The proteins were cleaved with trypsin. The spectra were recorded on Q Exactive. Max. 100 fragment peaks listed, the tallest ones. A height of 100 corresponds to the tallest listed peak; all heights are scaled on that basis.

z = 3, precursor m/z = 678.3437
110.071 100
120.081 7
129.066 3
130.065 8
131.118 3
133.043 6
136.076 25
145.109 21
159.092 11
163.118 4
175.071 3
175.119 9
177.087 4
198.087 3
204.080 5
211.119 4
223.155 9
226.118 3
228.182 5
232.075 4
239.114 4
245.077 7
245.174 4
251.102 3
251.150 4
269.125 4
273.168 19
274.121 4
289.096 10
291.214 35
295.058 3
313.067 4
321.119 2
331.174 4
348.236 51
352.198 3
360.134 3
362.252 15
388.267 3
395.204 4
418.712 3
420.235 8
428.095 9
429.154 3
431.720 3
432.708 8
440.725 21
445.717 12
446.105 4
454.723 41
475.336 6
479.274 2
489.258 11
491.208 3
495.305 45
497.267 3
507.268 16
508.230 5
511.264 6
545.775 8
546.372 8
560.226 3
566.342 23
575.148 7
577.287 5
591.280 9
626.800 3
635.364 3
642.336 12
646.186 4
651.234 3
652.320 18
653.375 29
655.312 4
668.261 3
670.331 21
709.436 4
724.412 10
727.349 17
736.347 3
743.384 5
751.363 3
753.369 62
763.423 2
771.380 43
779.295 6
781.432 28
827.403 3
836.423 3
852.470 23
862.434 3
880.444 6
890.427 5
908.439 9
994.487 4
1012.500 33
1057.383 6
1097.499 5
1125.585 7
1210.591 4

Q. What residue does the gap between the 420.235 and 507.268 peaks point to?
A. Observed 87.033, residue mass 87.032, matched to serine (S).

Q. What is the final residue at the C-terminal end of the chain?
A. K (lysine).

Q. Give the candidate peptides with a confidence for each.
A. [iTRAQ4plex]-QFSYTHIC[Carbamidomethyl]AGASAFGK[iTRAQ4plex] 99%

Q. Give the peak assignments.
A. y1 +K[iTRAQ4plex] at 291.21 | y2 +G at 348.24 | y3 +F at 495.31 | y4 +A at 566.34 | y5 +S at 653.38 | y6 +A at 724.41 | y7 +G at 781.43 | y8 +A at 852.47 | y9 +C[Carbamidomethyl] at 1012.50 | y10 +I at 1125.59 | b1 +[iTRAQ4plex]-Q at 273.17 | b2 +F at 420.24 | b3 +S at 507.27 | b4 +Y at 670.33 | b5 +T at 771.38 | b6 +H at 908.44 | b6++ at 454.72 | b7++ +I at 511.26 | b8++ +C[Carbamidomethyl] at 591.28 | b9++ +A at 626.80 | b10++ +G at 655.31 | y5-H2O at 635.36 | y7-H2O at 763.42 | y9-H2O at 994.49 | b3-H2O at 489.26 | b4-H2O at 652.32 | b5-H2O at 753.37 | b6-H2O at 890.43 | b6-H2O++ at 445.72 | a1 at 245.17 | a3 at 479.27 | a4 at 642.34 | a5 at 743.38 | a6 at 880.44 | internal-AG at 129.07 | internal-C[Carbamidomethyl]A-CO at 204.08 | internal-TH-CO at 211.12 | internal-HI-CO at 223.16 | internal-C[Carbamidomethyl]A at 232.08 | internal-TH at 239.11 | internal-SY at 251.10 | internal-HI at 251.15 | internal-IC[Carbamidomethyl] at 274.12 | internal-C[Carbamidomethyl]AG at 289.10 | internal-THI at 352.20 | internal-C[Carbamidomethyl]AGA at 360.13 | imm(H) at 110.07 | imm(F) at 120.08 | imm(C(cam)) at 133.04 | imm(Y) at 136.08 | tag ion at 145.11

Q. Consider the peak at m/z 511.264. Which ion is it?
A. The m/z 511.264 peak is b7++, meaning the first 7 residues (QFSYTHI), charge 2+.

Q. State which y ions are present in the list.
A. y1, y2, y3, y4, y5, y6, y7, y8, y9 and y10.

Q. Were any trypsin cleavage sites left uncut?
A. None.

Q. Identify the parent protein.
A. Electron transfer flavoprotein subunit alpha, mitochondrial (Etfa, Q99LC5), residues 102 to 117.